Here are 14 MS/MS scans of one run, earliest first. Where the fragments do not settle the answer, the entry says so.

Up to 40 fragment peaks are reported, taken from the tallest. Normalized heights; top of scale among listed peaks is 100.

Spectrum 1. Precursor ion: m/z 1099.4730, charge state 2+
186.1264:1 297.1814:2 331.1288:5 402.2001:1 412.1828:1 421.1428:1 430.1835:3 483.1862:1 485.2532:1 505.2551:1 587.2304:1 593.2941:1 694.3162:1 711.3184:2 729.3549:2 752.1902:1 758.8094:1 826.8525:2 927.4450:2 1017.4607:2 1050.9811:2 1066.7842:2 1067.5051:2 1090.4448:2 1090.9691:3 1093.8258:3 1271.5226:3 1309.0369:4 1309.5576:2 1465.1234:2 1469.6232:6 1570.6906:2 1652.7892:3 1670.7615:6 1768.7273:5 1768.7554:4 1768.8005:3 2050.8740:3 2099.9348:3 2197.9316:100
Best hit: SENVPTTPTPDAESETS[+79.9663]KVE (0.40); alternatively SENVPTTPTPDAES[+79.9663]ETSKVE (0.25); alternatively SENVPTTPTPDAESET[+79.9663]SKVE (0.20)
The peaks do not settle the modification site.
Matched peaks for the leading candidate: 1670.7615 [y16-98] | 1469.6232 [y13] | 331.1288 [b3] | 1768.7554 [y16] | 1271.5226 [y11] | 1090.9691 [precursor-17^2] | 2050.8740 [b19] | 1570.6906 [y14] | 729.3549 [b7] | 711.3184 [b7-18] | 1017.4607 [b19-17^2] | 927.4450 [b9] | 412.1828 [b4-18]

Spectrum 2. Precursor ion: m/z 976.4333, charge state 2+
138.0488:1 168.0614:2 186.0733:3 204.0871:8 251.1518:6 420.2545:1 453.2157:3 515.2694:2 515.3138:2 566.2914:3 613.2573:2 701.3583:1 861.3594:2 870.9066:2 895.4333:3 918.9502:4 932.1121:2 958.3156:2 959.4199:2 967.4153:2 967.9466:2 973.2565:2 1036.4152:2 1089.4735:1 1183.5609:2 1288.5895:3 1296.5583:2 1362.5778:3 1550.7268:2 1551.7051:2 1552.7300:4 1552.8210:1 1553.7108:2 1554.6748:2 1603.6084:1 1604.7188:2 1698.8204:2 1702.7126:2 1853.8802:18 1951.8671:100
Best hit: LHSDISNQEESVLS[+79.9663]GEK (0.75); alternatively LHSDISNQEES[+79.9663]VLSGEK (0.10)
The peaks do not settle the modification site.
Matched peaks for the leading candidate: 1951.8671 [precursor] | 251.1518 [b2] | 453.2157 [b4] | 566.2914 [b5] | 895.4333 [b8] | 1288.5895 [y12-98] | 967.4153 [precursor-18^2] | 967.9466 [precursor-17^2] | 613.2573 [y5] | 870.9066 [y16-98^2] | 701.3583 [y13-98^2]

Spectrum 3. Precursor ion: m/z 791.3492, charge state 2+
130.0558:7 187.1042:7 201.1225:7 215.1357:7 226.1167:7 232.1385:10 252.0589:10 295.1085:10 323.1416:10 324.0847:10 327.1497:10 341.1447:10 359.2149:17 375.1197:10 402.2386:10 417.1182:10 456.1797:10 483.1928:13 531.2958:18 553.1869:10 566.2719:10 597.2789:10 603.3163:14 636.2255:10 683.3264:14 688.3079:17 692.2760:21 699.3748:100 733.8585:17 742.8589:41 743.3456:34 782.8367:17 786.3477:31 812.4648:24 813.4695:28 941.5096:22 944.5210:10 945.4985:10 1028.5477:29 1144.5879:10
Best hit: S[+79.9663]VGDDSELPAEGVAR (0.90)
Elemental formula: C61H101N18O29P
Matched peaks: 699.3748 [y7] | 1028.5477 [y10] | 812.4648 [y8] | 941.5096 [y9] | 531.2958 [y5] | 782.8367 [precursor-17^2] | 402.2386 [y4] | 341.1447 [b4-98] | 456.1797 [b5-98] | 226.1167 [b3-98]

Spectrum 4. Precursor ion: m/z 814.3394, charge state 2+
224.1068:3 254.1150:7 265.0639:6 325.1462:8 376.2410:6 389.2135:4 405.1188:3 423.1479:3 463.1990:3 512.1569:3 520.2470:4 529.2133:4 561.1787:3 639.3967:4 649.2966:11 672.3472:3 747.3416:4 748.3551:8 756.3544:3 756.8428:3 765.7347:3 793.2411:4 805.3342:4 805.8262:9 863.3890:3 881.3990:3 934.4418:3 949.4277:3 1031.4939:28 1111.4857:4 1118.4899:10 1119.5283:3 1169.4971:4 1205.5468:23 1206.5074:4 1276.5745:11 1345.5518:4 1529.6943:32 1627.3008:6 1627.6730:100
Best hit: S[+79.9663]PSASSPADVEMVDR (0.95); alternatively SPS[+79.9663]ASSPADVEMVDR (0.05)
The peaks do not settle the modification site.
Elemental formula: C62H103N18O29PS
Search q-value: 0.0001
Matched peaks for the leading candidate: 1627.6730 [precursor] | 1031.4939 [y9] | 1205.5468 [y11] | 1276.5745 [y12] | 649.2966 [y5] | 805.8262 [precursor-17^2] | 748.3551 [y6] | 325.1462 [b4-98] | 254.1150 [b3-98] | 389.2135 [y3] | 520.2470 [y4] | 805.3342 [precursor-18^2] | 405.1188 [b4-18] | 863.3890 [y7] | 881.3990 [b10-98] | 934.4418 [y8]

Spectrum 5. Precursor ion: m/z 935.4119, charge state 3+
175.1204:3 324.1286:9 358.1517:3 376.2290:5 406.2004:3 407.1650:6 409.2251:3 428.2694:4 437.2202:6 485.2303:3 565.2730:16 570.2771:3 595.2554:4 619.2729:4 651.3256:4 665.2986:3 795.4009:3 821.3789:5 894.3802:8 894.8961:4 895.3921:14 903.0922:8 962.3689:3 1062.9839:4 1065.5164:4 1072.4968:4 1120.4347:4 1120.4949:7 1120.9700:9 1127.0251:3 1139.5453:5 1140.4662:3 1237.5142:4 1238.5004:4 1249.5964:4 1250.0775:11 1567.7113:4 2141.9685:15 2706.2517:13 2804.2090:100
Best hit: AHDLQPSTSQPEFEPDDSEVS[+79.9663]PRR (0.75); alternatively AHDLQPSTSQPEFEPDDS[+79.9663]EVSPRR (0.15)
The peaks do not settle the modification site.
Matched peaks for the leading candidate: 565.2730 [b5] | 2141.9685 [y19-98] | 324.1286 [b3] | 1120.4949 [y19^2] | 437.2202 [b4] | 821.3789 [y14-98^2] | 1139.5453 [y10-98] | 1249.5964 [y22-98^2] | 1065.5164 [b10] | 428.2694 [y3] | 619.2729 [y10^2] | 1237.5142 [y10] | 1567.7113 [b14] | 1140.4662 [y9] | 175.1204 [y1] | 409.2251 [a4] | 570.2771 [y10-98^2]

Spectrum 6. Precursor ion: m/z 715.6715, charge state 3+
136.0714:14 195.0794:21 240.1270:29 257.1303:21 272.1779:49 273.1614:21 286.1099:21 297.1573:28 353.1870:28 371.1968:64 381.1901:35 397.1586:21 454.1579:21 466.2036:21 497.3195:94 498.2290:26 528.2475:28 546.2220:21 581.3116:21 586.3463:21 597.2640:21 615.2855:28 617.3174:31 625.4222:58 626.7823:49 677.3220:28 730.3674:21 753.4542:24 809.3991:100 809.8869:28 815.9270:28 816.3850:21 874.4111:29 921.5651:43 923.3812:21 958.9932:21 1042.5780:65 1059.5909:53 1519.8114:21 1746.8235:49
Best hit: GGGGGLEGEQQSS[+79.9663]PAQKPKPR (0.75); alternatively GGGGGLEGEQQS[+79.9663]SPAQKPKPR (0.15)
The peaks do not settle the modification site.
Matched peaks for the leading candidate: 809.3991 [y14^2] | 497.3195 [y4] | 625.4222 [y5] | 1746.8235 [y15] | 921.5651 [y8] | 381.1901 [b6-18] | 528.2475 [b7] | 297.1573 [internal PAQ] | 286.1099 [b5] | 1519.8114 [y14-98]

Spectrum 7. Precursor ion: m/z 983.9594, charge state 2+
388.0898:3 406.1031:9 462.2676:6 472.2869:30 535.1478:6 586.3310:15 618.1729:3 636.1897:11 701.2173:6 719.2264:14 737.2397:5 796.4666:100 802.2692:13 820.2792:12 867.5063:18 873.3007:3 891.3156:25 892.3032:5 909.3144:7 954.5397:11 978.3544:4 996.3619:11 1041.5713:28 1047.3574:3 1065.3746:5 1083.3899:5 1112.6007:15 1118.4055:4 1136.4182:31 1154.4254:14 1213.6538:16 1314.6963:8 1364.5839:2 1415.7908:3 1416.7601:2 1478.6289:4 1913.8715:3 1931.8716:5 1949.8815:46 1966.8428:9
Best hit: AEAAET[+79.9663]TTASSAPINPSIR (0.98)
Elemental formula: C78H132N23O34P
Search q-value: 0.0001
Matched peaks: 796.4666 [y7] | 472.2869 [y4] | 1041.5713 [y10] | 867.5063 [y8] | 1213.6538 [y12] | 1112.6007 [y11] | 586.3310 [y5] | 954.5397 [y9] | 1314.6963 [y13]

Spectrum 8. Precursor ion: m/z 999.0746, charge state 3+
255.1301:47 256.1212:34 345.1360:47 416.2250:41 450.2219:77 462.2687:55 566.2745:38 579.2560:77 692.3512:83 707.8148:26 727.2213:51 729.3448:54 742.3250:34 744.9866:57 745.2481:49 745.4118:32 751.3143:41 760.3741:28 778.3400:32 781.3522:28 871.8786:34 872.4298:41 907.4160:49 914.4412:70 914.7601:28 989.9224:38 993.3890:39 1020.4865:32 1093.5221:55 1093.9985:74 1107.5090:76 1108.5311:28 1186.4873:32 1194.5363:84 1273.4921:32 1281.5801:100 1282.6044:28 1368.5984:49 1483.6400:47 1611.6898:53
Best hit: S[+79.9663]M[+15.9949]KYDGAFDTATGADSSSSNDVLESTDK (0.80); alternatively SM[+15.9949]KYDGAFDT[+79.9663]ATGADSSSSNDVLESTDK (0.05)
The peaks do not settle the modification site.
Matched peaks for the leading candidate: 1281.5801 [y12] | 1194.5363 [y11] | 692.3512 [y6] | 450.2219 [y4] | 579.2560 [y5] | 1107.5090 [y10] | 1611.6898 [y16] | 1368.5984 [y13] | 1483.6400 [y14] | 751.3143 [b7-98] | 993.3890 [precursor-17^3] | 742.3250 [y14^2] | 1020.4865 [y9] | 1186.4873 [y24-18^2] | 1273.4921 [b24^2] | 707.8148 [b14-98^2]

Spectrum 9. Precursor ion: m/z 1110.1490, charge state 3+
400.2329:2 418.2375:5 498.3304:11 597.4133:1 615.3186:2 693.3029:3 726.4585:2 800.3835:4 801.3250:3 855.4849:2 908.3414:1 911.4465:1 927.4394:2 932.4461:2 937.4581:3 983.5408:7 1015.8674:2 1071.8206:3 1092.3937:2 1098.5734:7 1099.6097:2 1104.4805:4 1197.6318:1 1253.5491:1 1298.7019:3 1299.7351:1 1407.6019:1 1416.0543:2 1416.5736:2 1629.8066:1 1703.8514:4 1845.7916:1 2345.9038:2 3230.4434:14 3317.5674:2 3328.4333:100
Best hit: TLRDEGQHM[+15.9949]EGDFS[+79.9663]DSETVDQEEVPLIR (0.85)
Elemental formula: C134H211N38O57PS
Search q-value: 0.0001
Matched peaks: 3328.4333 [precursor] | 498.3304 [y4] | 1098.5734 [y9] | 983.5408 [y8] | 1104.4805 [precursor-17^3] | 800.3835 [b7] | 937.4581 [b8] | 693.3029 [b12^2] | 801.3250 [b14-98^2] | 1298.7019 [y11] | 615.3186 [b5] | 1015.8674 [b17^2] | 1416.0543 [b24^2] | 2345.9038 [b20] | 855.4849 [y7] | 726.4585 [y6] | 1197.6318 [y10] | 597.4133 [y5] | 1629.8066 [y14]

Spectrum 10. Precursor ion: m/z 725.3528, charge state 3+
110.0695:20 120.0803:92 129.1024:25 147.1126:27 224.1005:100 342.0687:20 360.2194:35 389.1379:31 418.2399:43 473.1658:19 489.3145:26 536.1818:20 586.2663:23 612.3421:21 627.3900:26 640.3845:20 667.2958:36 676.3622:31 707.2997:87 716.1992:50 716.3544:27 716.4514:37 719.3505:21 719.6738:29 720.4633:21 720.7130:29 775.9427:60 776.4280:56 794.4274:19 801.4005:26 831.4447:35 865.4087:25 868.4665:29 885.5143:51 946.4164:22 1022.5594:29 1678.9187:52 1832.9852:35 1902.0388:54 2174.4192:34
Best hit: SSS[+79.9663]PGQTVLTNHPSLLDNVK (0.35); alternatively S[+79.9663]SSPGQTVLTNHPSLLDNVK (0.35); alternatively SS[+79.9663]SPGQTVLTNHPSLLDNVK (0.15)
The peaks do not settle the modification site.
Matched peaks for the leading candidate: 775.9427 [y14^2] | 1902.0388 [y18-98] | 1678.9187 [y15] | 885.5143 [y8] | 360.2194 [y3] | 831.4447 [y15-17^2] | 1832.9852 [y17] | 868.4665 [y16^2] | 719.6738 [precursor-17^3] | 1022.5594 [y9] | 147.1126 [y1] | 129.1024 [y1-18] | 719.3505 [precursor-18^3] | 110.0695 [imm H] | 342.0687 [b3]

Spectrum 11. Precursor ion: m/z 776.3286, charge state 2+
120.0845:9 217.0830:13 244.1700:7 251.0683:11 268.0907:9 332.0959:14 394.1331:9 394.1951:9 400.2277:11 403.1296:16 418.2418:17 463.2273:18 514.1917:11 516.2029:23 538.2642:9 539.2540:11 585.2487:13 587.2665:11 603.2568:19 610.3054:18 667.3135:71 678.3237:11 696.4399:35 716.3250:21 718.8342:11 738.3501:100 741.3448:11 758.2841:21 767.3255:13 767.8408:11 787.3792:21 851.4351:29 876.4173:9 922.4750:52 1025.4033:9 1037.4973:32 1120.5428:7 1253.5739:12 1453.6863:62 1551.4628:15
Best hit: SLS[+79.9663]M[+15.9949]DALAGFNSSR (0.50); alternatively S[+79.9663]LSM[+15.9949]DALAGFNSSR (0.45)
The peaks do not settle the modification site.
Matched peaks for the leading candidate: 738.3501 [y7] | 667.3135 [y6] | 922.4750 [y9] | 1037.4973 [y10] | 851.4351 [y8] | 716.3250 [b7-98] | 463.2273 [y4] | 767.3255 [precursor-18^2] | 1120.5428 [y11-64]

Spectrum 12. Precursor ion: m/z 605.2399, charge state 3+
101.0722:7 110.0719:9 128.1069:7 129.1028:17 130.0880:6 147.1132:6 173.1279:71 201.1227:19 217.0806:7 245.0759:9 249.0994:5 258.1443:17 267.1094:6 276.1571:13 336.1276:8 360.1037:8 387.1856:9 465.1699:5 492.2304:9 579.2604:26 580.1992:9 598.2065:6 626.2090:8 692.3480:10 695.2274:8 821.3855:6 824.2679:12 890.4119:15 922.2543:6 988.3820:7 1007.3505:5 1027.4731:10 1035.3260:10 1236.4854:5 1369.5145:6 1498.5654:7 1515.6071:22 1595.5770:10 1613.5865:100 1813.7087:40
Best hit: TVDEDEHS[+79.9663]EISSEEK (0.99)
Elemental formula: C69H109N18O37P
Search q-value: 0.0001
Matched peaks: 1613.5865 [y13] | 173.1279 [a2] | 1813.7087 [precursor] | 579.2604 [y5] | 1515.6071 [y13-98] | 201.1227 [b2] | 258.1443 [y2-18] | 129.1028 [y1-18] | 890.4119 [y8-98] | 276.1571 [y2] | 692.3480 [y6] | 1027.4731 [y9-98] | 1595.5770 [y13-18] | 245.0759 [internal DE] | 110.0719 [imm H] | 492.2304 [y4] | 387.1856 [y3-18] | 360.1037 [internal DED] | 217.0806 [internal SE] | 1498.5654 [y12] | 988.3820 [y8] | 147.1132 [y1] | 130.0880 [y1-17] | 267.1094 [internal EH] | 1369.5145 [y11] | 821.3855 [y7] | 249.0994 [internal EH-18] | 1236.4854 [y10-18]

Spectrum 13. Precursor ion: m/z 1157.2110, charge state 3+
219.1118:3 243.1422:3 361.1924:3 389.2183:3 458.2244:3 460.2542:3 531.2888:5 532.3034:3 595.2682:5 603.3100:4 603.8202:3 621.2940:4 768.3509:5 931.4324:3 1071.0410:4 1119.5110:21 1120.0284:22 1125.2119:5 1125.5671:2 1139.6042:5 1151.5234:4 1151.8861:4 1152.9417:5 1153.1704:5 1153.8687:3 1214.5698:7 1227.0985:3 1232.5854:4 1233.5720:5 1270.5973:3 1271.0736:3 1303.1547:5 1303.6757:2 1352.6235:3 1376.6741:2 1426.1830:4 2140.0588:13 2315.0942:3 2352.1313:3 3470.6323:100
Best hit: LESQYFYSTIPSSSDSGGDATAPILTSVPS[+79.9663]RR (0.50)
Matched peaks: 1119.5110 [b9] | 2140.0588 [y22-98] | 1214.5698 [b10-18] | 768.3509 [b6] | 595.2682 [y4] | 1232.5854 [b10] | 621.2940 [b5] | 1151.5234 [precursor-17^3] | 458.2244 [b4] | 931.4324 [b7]

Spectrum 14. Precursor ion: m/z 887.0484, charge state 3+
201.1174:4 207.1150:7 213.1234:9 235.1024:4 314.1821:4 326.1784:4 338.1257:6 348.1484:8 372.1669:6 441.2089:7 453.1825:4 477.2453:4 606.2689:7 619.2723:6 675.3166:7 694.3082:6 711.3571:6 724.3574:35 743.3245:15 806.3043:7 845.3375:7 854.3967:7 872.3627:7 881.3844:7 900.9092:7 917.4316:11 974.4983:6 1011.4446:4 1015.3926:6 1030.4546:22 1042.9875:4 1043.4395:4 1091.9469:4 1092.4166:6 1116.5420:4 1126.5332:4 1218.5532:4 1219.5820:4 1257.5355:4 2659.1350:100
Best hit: YALEPHHS[+79.9663]PSTSELSAEHNGMER (0.65); alternatively YALEPHHSPSTS[+79.9663]ELSAEHNGMER (0.10); alternatively YALEPHHSPS[+79.9663]TSELSAEHNGMER (0.05)
The peaks do not settle the modification site.
Matched peaks for the leading candidate: 2659.1350 [precursor] | 1030.4546 [y9] | 743.3245 [y6] | 917.4316 [b8-98] | 606.2689 [y5] | 881.3844 [precursor-17^3] | 207.1150 [a2] | 854.3967 [precursor-98^3] | 872.3627 [y7] | 372.1669 [y6^2] | 711.3571 [b6] | 1015.3926 [b8] | 477.2453 [internal LEPH] | 1043.4395 [y18^2] | 1091.9469 [y19^2]

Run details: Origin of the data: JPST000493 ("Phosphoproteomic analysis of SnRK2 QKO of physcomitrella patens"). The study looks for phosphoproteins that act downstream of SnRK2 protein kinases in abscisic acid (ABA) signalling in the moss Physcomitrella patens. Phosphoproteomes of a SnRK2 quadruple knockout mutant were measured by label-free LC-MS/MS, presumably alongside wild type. Phosphopeptide analysis by LC-MS/MS on a TripleTOF 5600; identification with Mascot and label-free quantification with Skyline. Sample conditions: organism: Physcomitrella patens. The proteins had been digested by trypsin. Spectrometer: TripleTOF 5600.